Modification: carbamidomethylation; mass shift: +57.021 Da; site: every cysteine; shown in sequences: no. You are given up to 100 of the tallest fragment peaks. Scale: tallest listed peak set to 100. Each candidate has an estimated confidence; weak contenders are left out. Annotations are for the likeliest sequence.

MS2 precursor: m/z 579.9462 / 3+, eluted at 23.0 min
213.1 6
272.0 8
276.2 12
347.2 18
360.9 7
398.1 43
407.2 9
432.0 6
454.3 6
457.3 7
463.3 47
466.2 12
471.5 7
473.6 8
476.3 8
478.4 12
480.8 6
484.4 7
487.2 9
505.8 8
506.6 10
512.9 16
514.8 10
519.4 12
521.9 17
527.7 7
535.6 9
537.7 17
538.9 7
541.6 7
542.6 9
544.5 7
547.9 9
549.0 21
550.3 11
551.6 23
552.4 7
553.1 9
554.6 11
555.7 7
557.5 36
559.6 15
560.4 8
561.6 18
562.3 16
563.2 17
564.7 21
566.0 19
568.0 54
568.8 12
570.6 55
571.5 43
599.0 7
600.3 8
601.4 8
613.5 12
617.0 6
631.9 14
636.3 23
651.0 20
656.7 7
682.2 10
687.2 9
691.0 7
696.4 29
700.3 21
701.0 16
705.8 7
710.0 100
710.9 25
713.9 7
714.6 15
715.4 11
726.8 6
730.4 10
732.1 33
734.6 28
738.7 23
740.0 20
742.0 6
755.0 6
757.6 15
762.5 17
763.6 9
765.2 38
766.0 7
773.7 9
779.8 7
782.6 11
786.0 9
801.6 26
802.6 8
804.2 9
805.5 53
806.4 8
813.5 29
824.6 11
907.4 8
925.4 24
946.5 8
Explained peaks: 276.2 (y2) | 347.2 (y3) | 476.3 (y4) | 636.3 (y5) | 765.2 (y6) | 925.4 (y7) | 463.3 (y7^2) | 512.9 (y8^2) | 563.2 (y9^2) | 484.4 (b4) | 613.5 (b5) | 714.6 (b6) | 813.5 (b7) | 407.2 (b7^2) | 487.2 (b8^2) | 631.9 (b10^2) | 732.1 (b12^2) | 696.4 (b11^2 or b6-18) | 782.6 (b13^2 or y13-18^2)
What it could be:
1. RITLETVCECEATR (confidence 0.99)
Modifications: only the fixed ones; Elemental formula: C69H120N22O26S2; Calculated mass: 1736.8186 Da; Precursor mass error: -1.0 ppm; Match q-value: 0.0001; Source protein: Uncharacterized protein (Tb10.389.1520, Q389C1); Residues: 268-281; Residues whose order the peaks leave open: R1-L4, T13-R14

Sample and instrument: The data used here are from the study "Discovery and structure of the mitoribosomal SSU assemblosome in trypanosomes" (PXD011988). Species sampled: Trypanosoma brucei brucei TREU927. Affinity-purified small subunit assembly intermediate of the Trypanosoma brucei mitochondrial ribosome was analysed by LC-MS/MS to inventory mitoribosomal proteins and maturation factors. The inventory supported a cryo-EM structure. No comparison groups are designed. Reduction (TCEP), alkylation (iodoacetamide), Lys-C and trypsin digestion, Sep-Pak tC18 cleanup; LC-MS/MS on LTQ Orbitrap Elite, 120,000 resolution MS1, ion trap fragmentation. The sample: strain: TREU927; material: affinity-purified mitoribosomal small subunit assembly intermediate. Digestion enzyme: trypsin. Tandem mass spectra were obtained on LTQ Orbitrap Elite. Fragment m/z values are accurate only to about 0.5.